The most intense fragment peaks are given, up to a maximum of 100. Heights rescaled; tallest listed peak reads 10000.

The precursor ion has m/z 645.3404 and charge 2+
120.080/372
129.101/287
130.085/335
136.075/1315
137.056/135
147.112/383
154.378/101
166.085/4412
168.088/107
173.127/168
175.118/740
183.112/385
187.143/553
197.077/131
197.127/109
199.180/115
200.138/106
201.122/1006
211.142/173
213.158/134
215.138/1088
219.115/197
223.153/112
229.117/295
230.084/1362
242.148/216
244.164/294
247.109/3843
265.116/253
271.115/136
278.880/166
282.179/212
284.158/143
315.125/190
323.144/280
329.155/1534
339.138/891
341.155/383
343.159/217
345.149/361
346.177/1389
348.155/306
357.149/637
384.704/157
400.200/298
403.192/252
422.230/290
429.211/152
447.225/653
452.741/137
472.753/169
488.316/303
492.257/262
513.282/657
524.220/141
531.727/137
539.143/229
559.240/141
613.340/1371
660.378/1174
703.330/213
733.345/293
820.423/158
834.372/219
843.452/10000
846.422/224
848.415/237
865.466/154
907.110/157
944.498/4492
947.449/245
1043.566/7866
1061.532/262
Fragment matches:
175.118 → y(1)
488.316 → y(4)
843.452 → y(7)
422.230 → y(7)++
944.498 → y(8)
472.753 → y(8)++
1043.566 → y(9)
247.109 → b(2)
346.177 → b(3)
447.225 → b(4)
513.282 → y(9)-H2O++
183.112 → b(2)-CH4SO
282.179 → b(3)-CH4SO
429.211 → b(4)-H2O
219.115 → a(2)
613.340 → precursor-CH4SO++
173.127 → VT-CO internal
187.143 → IT-CO internal
197.127 → IT-H2O internal
201.122 → VT internal
213.158 → VI internal
215.138 → IT internal
229.117 → EV internal
348.155 → M[Oxidation]VT internal
Best candidate: VM[Oxidation]VTPEEVITR
Confidence in the match: very high
Chemical formula: C55H96N14O19S; Theoretical neutral mass: 1288.6697 Da; Mass error: -2.7 ppm; Share of listed intensity explained: 64%; Bond coverage: 5 of 10; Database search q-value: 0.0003; Observed mass: 1288.666 Da; Residues whose order the peaks leave open: V1-M2, P5-E7, V8-T10

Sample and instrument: organism=Arabidopsis thaliana. Conditions of this sample: strain: Col-0; extract: anti-YFP co-immunoprecipitate. The protease used was trypsin. Instrument for these spectra: Q Exactive. Charge deconvolution was applied to those fragments whose charge was readable.